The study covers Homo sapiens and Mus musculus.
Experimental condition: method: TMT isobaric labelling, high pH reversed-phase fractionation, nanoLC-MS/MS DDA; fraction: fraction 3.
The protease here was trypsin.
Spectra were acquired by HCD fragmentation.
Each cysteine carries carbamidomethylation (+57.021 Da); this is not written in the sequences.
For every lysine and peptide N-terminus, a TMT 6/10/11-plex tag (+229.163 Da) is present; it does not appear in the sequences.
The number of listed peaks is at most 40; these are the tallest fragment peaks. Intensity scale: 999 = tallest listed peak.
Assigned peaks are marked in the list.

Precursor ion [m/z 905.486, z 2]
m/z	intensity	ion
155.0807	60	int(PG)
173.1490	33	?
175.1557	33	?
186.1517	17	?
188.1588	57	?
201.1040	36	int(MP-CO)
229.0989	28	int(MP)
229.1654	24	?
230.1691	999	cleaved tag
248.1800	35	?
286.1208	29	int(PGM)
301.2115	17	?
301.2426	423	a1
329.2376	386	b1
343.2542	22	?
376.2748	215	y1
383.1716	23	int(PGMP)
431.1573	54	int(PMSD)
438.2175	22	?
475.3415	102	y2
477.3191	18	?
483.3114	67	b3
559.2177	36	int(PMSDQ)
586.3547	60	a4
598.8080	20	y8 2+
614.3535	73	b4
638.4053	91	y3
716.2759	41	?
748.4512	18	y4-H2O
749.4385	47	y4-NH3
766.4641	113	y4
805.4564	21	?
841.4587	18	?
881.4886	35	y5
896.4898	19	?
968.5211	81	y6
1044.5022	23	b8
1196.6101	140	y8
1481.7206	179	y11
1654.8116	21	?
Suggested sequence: VPGMPMSDQYVK
Probability: 99%
Runners-up: n/a
Modified residues: only the fixed ones; Calculated monoisotopic mass: 1808.9571 Da; Explained intensity: 89%; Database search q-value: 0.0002; Source protein: AP-3 complex subunit delta-1 (Ap3d1, O54774); Protein positions: 715-726; Organism: Mus musculus; Precursor neutral mass: 1808.957 Da; Order not fixed by the main ion series: P2-G3, P5-M6